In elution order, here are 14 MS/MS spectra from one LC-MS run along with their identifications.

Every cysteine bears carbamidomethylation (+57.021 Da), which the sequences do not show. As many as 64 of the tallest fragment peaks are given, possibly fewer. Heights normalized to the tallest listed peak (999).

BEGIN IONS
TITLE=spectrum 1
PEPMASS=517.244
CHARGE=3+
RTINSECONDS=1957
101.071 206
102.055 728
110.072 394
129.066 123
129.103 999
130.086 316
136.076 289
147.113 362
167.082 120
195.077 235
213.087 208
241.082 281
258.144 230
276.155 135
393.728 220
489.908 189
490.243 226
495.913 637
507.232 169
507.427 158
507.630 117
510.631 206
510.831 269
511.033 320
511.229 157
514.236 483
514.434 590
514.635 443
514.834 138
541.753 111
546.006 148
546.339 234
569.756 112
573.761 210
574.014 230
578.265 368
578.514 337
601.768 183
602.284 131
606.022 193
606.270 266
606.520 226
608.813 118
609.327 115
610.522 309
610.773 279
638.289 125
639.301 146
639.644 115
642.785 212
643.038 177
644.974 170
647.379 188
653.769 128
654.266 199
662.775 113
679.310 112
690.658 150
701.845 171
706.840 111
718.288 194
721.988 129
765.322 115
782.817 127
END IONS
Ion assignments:
- immonium E, 102.06
- y1-18, 129.10
- y1-17, 130.09
- immonium Y, 136.08
- y1, 147.11
- parent-64^3, 495.91
- y10^2, 608.81
- y6, 647.38
- y12^2, 701.85
Sequence: M(ox)GEYKDYTAEKAK - probable
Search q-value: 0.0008

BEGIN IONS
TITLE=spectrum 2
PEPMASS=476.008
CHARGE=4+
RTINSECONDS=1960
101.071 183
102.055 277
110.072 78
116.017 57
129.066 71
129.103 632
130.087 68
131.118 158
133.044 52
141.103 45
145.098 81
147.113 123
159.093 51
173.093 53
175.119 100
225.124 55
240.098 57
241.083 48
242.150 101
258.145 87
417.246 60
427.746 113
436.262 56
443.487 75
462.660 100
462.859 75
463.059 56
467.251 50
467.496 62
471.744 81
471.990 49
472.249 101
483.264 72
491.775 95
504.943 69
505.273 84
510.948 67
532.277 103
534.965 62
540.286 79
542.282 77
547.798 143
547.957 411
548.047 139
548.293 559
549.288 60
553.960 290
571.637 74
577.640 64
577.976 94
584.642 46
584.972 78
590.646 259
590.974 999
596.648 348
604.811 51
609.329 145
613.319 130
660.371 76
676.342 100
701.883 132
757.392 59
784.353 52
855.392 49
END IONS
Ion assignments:
- immonium Q, 101.07
- immonium E, 102.06
- y1, 175.12
- b2-17, 225.12
- b2, 242.15
- y3, 417.25
- y13^3, 510.95
- y4, 532.28
- y14^3, 553.96
- y15^3, 596.65
- y10^2, 609.33
- y5, 660.37
- y12^2, 701.88
Sequence: LQEQGKTEQAKKDLER - secure
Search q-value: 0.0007

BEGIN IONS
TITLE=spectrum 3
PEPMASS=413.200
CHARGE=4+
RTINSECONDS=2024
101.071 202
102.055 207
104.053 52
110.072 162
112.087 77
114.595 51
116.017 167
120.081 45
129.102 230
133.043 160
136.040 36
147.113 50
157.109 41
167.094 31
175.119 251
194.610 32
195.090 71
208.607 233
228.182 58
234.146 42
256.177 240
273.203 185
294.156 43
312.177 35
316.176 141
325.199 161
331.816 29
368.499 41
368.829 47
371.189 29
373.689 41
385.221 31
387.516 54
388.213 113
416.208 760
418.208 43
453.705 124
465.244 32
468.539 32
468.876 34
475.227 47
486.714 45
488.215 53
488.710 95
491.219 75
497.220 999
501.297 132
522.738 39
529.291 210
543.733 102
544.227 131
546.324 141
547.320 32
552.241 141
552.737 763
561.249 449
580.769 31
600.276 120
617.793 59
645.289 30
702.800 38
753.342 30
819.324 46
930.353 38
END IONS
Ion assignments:
- immonium Q, 101.07
- immonium H, 110.07
- immonium R-17, 112.09
- immonium C(cam), 133.04
- y1-18, 157.11
- y1, 175.12
- b3^2, 208.61
- a2, 228.18
- b2, 256.18
- y2, 312.18
- y4^2, 316.18
- y7^3, 331.82
- y5^2, 373.69
- a3, 388.21
- b3, 416.21
- y6^2, 453.71
- y7-18^2, 488.22
- y7-17^2, 488.71
- y7^2, 497.22
- a4, 501.30
- b4, 529.29
- y8-18^2, 552.24
- y8-17^2, 552.74
- y8^2, 561.25
- y9^2, 617.79
Sequence: RVCLQSCDRYHR - secure
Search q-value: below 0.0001

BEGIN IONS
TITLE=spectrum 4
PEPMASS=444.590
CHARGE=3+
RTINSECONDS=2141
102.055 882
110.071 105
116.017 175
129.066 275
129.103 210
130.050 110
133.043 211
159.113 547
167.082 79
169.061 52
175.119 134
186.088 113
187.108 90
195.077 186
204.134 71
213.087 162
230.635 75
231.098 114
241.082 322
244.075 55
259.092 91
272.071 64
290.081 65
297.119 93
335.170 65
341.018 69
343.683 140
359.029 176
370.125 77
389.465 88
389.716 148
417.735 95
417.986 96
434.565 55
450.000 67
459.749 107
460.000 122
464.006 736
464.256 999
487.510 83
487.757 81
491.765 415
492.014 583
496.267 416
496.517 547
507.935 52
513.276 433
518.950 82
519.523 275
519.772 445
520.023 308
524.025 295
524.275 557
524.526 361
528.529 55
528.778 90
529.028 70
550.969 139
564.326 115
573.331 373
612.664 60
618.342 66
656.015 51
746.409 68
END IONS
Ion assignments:
- immonium E, 102.06
- y1-18, 129.10
- a2, 159.11
- b2, 187.11
- y2, 204.13
- b10-18^2, 491.77
- y11-18^2, 564.33
- y11^2, 573.33
- y7, 746.41
Sequence: SVGTLKEGDLKGK - probable
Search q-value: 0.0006

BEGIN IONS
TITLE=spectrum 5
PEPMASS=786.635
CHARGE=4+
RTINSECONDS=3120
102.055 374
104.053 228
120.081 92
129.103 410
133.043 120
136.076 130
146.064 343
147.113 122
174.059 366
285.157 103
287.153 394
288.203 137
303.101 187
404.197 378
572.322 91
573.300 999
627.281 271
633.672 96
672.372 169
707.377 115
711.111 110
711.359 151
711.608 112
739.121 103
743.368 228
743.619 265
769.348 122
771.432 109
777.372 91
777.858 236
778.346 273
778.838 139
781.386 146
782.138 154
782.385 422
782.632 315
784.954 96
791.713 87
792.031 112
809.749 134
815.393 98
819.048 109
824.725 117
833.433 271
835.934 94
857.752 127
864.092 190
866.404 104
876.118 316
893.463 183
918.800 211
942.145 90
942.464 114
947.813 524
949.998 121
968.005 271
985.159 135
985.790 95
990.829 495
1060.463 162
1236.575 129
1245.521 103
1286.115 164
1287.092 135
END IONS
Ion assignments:
- immonium E, 102.06
- immonium M, 104.05
- y1-18, 129.10
- a1, 146.06
- y1, 147.11
- b1, 174.06
- y7^2, 287.15
- b2, 303.10
- y7, 573.30
- y19^3, 633.67
- y8, 672.37
- y15^2, 707.38
- y27^4, 711.11
- y27^4 M+1, 711.36
- y27^4 M+2, 711.61
- y28^4, 743.37
- y28^4 M+1, 743.62
- y9, 771.43
- parent-18^4, 782.14
- parent-17^4, 782.39
- parent-17^4 M+1, 782.63
- y23^3, 809.75
- b21^3, 824.73
- y24^3, 833.43
- y17^2, 835.93
- b22^3, 857.75
- y25^3, 876.12
- y18^2, 893.46
- y26^3, 918.80
- y27^3, 947.81
- y19^2, 950.00
- y28^3, 990.83
- b21^2, 1236.58
- b10, 1245.52
- b22^2, 1286.12
Sequence: (ac)-MESQQANREELDEKARQGETVVPGGTGGK - secure
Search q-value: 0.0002

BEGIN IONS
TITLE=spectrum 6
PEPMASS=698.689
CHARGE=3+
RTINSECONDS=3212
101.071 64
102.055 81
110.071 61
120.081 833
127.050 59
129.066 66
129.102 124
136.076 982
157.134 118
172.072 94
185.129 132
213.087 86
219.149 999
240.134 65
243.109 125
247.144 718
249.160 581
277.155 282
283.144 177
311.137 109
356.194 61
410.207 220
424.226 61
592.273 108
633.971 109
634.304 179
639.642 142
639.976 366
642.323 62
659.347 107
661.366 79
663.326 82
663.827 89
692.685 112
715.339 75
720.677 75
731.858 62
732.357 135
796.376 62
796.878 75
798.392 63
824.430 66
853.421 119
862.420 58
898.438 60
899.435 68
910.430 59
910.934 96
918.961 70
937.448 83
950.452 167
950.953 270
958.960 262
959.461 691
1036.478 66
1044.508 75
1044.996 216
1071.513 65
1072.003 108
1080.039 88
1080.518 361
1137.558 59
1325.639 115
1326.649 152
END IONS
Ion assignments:
- immonium Q, 101.07
- a1, 102.06
- immonium Y, 136.08
- b2-18, 240.13
- y6, 661.37
- parent-18^3, 692.69
- y14-17^2, 732.36
- y15^2, 798.39
- y7, 824.43
- y16-18^2, 853.42
- y16^2, 862.42
- y17^2, 918.96
Sequence: EKLQDIASEAGQYSAEKAR - probable
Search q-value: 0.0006

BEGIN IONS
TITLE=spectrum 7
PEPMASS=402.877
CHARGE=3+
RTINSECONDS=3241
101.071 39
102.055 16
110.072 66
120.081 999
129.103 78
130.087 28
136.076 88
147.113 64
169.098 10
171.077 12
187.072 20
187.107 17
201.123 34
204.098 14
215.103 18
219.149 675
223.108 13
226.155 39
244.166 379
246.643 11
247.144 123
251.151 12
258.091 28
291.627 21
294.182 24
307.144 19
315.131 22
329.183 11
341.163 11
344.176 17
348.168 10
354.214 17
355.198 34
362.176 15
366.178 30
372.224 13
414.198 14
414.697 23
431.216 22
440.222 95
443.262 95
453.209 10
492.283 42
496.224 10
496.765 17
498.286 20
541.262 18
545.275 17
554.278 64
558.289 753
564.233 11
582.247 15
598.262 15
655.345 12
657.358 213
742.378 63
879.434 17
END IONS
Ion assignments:
- immonium H, 110.07
- immonium F, 120.08
- y1-18, 129.10
- y1-17, 130.09
- immonium Y, 136.08
- y1, 147.11
- a2, 187.11
- b2, 215.10
- y4^2, 246.64
- y2, 294.18
- internal DIH, 366.18
- y7-18^2, 431.22
- y7^2, 440.22
- internal DIHS, 453.21
- y4, 492.28
- y8^2, 496.77
- y9-18^2, 545.28
- y9^2, 554.28
- y5, 655.35
- y6, 742.38
- y7, 879.43
Sequence: VDIHSYPTFK - secure
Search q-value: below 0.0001

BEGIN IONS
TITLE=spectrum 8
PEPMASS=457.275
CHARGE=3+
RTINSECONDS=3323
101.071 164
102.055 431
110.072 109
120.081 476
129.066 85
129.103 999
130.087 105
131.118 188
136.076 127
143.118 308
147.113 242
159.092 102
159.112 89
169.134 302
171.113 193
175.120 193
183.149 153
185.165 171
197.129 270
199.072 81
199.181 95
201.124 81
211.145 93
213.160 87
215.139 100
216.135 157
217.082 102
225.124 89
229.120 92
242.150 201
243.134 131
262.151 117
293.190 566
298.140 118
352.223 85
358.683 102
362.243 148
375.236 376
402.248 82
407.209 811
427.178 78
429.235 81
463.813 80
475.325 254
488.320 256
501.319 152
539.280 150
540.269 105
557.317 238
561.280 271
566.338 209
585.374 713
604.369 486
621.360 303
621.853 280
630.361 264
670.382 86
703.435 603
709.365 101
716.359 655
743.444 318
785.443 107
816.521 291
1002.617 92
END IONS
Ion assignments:
- immonium E, 102.06
- y1, 175.12
- b2-17, 211.15
- y2, 262.15
- y5^2, 293.19
- y3, 375.24
- y4, 488.32
- y5, 585.37
- b7, 785.44
Sequence: VKELVSEPLISR - probable
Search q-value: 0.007
Likely co-fragmented peptide: LQESVIVEISKK, charge 3, m/z 458.27; its peaks: y1 147.11, b2 242.15, y3 362.24, y4 475.33, y5 604.37, b6 670.38, y6 703.44, y7 816.52, y9 1002.62

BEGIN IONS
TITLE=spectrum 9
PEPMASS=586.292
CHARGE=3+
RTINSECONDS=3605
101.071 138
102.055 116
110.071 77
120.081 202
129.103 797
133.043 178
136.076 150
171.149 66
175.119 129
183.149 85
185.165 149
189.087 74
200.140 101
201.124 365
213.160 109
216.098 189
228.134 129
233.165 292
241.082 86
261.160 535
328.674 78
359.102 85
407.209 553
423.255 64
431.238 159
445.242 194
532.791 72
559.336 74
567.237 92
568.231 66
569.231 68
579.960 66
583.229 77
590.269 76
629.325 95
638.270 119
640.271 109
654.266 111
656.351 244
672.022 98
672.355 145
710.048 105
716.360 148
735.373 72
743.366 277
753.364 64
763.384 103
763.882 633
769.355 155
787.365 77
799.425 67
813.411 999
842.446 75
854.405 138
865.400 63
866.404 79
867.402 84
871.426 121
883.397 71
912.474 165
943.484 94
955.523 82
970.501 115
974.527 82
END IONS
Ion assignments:
- immonium Q, 101.07
- y1-18, 129.10
- immonium C(cam), 133.04
- a2, 189.09
- y6^2, 328.67
- b3-18, 359.10
- y4, 445.24
- b5-18, 569.23
- y7, 743.37
- b7-18, 769.36
- b7, 787.37
- y8-17, 854.41
- y8, 871.43
- y9, 970.50
Sequence: DTCPITVVQSPNPNSK - probable
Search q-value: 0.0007

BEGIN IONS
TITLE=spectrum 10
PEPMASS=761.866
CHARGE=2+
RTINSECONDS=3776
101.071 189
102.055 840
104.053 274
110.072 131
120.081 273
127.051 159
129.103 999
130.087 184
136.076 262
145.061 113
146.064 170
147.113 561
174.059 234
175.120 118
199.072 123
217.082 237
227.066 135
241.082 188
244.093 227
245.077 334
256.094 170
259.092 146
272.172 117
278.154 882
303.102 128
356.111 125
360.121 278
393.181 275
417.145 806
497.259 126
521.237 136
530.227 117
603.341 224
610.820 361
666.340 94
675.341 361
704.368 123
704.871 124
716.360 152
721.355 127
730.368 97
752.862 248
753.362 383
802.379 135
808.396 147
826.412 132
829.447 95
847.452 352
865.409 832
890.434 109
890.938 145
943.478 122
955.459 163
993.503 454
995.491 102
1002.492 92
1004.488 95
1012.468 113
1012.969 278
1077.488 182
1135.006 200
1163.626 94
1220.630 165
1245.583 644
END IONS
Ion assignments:
- immonium Q, 101.07
- immonium E, 102.06
- immonium M, 104.05
- internal GS-18, 127.05
- y1-18, 129.10
- y1-17, 130.09
- internal GS, 145.06
- a1, 146.06
- y1, 147.11
- b1, 174.06
- internal QD, 244.09
- y2, 278.15
- b2, 303.10
- b3, 360.12
- y3, 393.18
- b4, 417.15
- y9^2, 497.26
- y4, 521.24
- b5, 530.23
- y12^2, 610.82
- y13-18^2, 666.34
- y13^2, 675.34
- y6, 721.36
- parent-18^2, 752.86
- parent-18^2 M+1, 753.36
- b8, 802.38
- y7, 808.40
- y8, 865.41
- y9, 993.50
- b10, 1002.49
- y12, 1220.63
- b12, 1245.58
Sequence: (ac)-MEGGLKGSSLQDMK - secure
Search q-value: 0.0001

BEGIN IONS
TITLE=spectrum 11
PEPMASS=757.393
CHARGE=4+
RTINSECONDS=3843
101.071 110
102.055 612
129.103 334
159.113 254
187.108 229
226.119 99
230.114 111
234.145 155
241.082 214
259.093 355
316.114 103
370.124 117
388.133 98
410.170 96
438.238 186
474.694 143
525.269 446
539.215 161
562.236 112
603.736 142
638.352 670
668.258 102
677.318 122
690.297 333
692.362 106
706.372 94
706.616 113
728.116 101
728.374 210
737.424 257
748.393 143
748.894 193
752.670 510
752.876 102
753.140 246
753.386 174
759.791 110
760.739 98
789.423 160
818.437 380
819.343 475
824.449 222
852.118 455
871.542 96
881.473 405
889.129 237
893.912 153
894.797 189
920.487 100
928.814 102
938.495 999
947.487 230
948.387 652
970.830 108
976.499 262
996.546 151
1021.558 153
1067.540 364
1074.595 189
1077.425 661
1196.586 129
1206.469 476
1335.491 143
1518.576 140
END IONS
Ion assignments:
- immonium Q, 101.07
- immonium E, 102.06
- a2, 159.11
- b2, 187.11
- b3-18, 226.12
- y13-18^2, 737.42
- parent-18^4, 752.88
- parent-17^4, 753.14
- parent-17^4 M+1, 753.39
- y21^3, 789.42
- y22^3, 818.44
- y23^3, 852.12
- y24^3, 894.80
- y26^3, 947.49
- y27^3, 976.50
- y17^2, 996.55
- y8, 1021.56
- y19^2, 1074.60
Sequence: VSGTQTSSMGVEQDKGVSVKDYLVDKLR - probable
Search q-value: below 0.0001

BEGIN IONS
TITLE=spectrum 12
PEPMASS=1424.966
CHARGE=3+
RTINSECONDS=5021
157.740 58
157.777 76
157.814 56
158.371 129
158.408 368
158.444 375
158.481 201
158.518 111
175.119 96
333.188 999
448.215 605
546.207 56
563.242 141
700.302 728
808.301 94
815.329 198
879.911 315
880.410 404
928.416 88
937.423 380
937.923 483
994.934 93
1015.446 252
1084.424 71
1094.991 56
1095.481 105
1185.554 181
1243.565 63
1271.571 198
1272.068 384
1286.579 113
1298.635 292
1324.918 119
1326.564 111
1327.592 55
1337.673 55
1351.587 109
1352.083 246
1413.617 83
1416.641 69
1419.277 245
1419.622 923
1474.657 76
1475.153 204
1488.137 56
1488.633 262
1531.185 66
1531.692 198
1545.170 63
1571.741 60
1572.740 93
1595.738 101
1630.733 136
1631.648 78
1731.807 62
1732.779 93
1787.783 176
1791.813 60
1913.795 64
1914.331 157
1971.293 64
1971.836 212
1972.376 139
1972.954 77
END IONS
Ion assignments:
- y1, 175.12
- y3, 333.19
- y4, 448.22
- b5, 546.21
- y5, 563.24
- y6, 700.30
- y7, 815.33
- y16^2, 879.91
- y16^2 M+1, 880.41
- y8, 928.42
- y17^2, 937.42
- y17^2 M+1, 937.92
- y18^2, 994.93
- y9, 1015.45
- b9, 1084.42
- y11, 1185.55
- y23^2, 1271.57
- y23^2 M+1, 1272.07
- y12, 1298.64
- y24^2, 1351.59
- y24^2 M+1, 1352.08
- parent-17^3, 1419.28
- parent-17^3 M+1, 1419.62
- y26^2, 1474.66
- y26^2 M+1, 1475.15
- b25^2, 1488.14
- y27^2, 1531.19
- y27^2 M+1, 1531.69
- b13, 1571.74
- b13 M+1, 1572.74
- y15, 1630.73
- y18-17, 1971.84
Sequence: VSDDEFNNYKLVFCPQQAEDDKCGDIGISIDHDDGTR - secure
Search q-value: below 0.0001

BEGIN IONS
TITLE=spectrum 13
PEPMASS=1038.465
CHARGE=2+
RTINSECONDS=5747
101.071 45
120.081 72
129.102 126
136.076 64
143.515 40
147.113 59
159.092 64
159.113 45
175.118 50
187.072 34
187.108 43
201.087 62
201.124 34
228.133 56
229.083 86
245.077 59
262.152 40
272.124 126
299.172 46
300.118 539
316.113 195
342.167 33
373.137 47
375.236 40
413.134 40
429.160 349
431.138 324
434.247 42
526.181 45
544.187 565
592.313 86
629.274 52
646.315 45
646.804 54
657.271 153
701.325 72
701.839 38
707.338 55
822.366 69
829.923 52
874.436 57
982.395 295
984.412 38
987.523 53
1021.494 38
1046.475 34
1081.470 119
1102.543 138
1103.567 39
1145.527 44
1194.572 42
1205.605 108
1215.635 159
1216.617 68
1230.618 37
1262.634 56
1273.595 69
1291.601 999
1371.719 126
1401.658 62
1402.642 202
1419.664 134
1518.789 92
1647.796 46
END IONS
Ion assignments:
- y1-18, 129.10
- y1, 147.11
- a2, 201.09
- b2, 229.08
- a3, 272.12
- b3, 300.12
- internal DAE, 316.11
- b4, 429.16
- internal DAED, 431.14
- y4, 434.25
- b5-18, 526.18
- b5, 544.19
- y6, 592.31
- a6, 629.27
- b6, 657.27
- y13-18^2, 701.33
- y12-17, 1273.60
- y13-18, 1401.66
- y13-17, 1402.64
- y13, 1419.66
- y15, 1647.80
Sequence: (ac)-ADAEDIEPLVCDNGTGMVK - probable
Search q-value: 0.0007
Likely co-fragmented peptide: SVDEQFGVLDLNNDGVLSR, charge 2, m/z 1039.01; its peaks: y1 175.12, b2 187.11, y2 262.15, y3 375.24, y8 874.44, y9 987.52, y10 1102.54, y11 1215.64, y13 1371.72, y14 1518.79

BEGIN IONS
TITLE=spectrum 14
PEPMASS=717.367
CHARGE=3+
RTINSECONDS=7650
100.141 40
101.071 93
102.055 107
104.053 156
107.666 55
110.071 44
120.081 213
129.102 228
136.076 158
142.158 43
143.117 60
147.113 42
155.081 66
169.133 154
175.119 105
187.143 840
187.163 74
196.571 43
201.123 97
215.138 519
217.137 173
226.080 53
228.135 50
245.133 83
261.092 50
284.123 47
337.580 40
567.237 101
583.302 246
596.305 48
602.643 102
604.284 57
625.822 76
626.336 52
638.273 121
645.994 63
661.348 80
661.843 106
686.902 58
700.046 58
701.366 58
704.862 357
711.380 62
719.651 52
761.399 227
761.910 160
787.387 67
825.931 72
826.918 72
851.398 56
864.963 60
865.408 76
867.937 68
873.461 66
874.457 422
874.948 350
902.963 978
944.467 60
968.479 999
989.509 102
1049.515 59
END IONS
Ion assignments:
- immonium E, 102.06
- immonium M, 104.05
- immonium F, 120.08
- internal GP, 155.08
- y1, 175.12
- a2, 187.14
- internal LS, 201.12
- b2, 215.14
- internal LM-28, 217.14
- internal LM, 245.13
- internal GPE, 284.12
- y11^2, 625.82
- y18^3, 645.99
- y12^2, 661.35
- y13^2, 704.86
- y14^2, 761.40
- y15^2, 825.93
- y16^2, 874.46
- y17^2, 902.96
- y18^2, 968.48
Sequence: TLMGPELSAAFGVSEDTLRR - probable
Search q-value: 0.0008

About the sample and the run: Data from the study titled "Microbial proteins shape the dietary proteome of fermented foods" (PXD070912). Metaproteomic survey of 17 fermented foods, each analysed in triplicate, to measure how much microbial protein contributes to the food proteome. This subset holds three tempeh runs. Bead-beating lysis in 5% SDS, S-Trap digestion with trypsin, 1 µg peptides on 75 cm PepMap C18 nanoLC, 140 min gradient, Orbitrap Exploris 480 DDA top-15. The sample: material: tempeh; extract: SDS lysate, S-Trap tryptic peptides. The peptides come from proteins digested with trypsin. Precursors were fragmented using HCD; instrument: Orbitrap Exploris 480.